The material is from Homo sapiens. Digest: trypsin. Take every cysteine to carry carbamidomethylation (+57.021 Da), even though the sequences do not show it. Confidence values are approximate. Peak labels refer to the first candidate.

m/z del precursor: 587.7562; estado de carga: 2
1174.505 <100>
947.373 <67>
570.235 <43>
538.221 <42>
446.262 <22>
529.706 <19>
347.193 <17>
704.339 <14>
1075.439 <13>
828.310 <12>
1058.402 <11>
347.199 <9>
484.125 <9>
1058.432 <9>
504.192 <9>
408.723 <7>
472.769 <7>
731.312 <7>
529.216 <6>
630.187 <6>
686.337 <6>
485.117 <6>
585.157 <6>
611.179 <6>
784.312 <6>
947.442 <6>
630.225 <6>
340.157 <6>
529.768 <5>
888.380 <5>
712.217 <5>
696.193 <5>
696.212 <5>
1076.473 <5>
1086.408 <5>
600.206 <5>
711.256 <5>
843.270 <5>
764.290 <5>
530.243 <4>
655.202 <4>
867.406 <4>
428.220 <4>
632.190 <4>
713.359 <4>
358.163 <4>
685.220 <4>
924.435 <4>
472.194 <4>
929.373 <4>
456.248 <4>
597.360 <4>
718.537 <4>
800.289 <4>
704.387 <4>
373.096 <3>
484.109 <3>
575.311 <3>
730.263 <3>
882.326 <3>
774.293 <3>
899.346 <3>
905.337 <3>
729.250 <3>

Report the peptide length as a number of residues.
Number of residues: 9.

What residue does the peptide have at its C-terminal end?
Lysine (K)

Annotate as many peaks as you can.
ion	m/z
y3	347.19
internal EEV	358.16
y4	446.26
y8-H2O^2	529.22
y8-NH3^2	529.71
y8^2	538.22
y5	575.31
b4	600.21
y6-H2O	686.34
y6	704.34
b5-NH3	712.22
b5	729.25
b6	828.31
b7-NH3	882.33
b7	899.35
y7-H2O	929.37
y7	947.37
y8-NH3	1058.40
y8	1075.44
precursor	1174.51

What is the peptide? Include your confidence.
1. VQY(ph)EEVAEK | high

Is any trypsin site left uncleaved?
None.

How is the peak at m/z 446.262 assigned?
That's y4 at m/z 446.262, in other words the last 4 residues (VAEK), charge 1+.

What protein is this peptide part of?
Vacuolar protein sorting-associated protein 52 homolog (VPS52, Q8N1B4), residues 310 to 318.

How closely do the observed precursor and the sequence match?
+2.0 ppm, based on a calculated m/z of 587.7550.